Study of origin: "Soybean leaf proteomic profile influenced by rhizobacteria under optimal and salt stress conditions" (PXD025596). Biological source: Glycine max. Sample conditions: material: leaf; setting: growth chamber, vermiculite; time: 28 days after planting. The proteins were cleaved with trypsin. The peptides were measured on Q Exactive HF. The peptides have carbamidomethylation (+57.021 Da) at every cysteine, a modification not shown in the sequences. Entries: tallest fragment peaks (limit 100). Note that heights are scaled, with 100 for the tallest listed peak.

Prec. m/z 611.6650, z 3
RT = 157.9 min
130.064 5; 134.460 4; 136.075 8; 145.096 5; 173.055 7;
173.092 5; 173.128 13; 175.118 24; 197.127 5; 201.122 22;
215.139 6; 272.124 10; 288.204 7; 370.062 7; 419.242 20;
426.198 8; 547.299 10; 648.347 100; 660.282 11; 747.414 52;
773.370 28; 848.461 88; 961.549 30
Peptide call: DGVTATDLVLTVTQMLR (very strong)
Modifications: none
Molecular formula: C78H137N21O27S
Theoretical neutral mass: 1831.9713 Da
Share of listed intensity explained: 95%
Cleavages seen: 12 of 16
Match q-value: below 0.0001
Order not shown by the fragments: D1-G2, T4-D7
Assigned peaks: 648.347: y5, 848.461: y7, 747.414: y6, 961.549: y8, 773.370: b8, 175.118: y1, 201.122: internal VT, 419.242: y3, 173.128: internal VT-CO, 660.282: b7, 547.299: y4, 272.124: b3, 426.198: b5-H2O, 288.204: y2, 173.055: b2, 215.139: internal LT, 197.127: internal LT-H2O, 173.092: internal TA, 145.096: internal TA-CO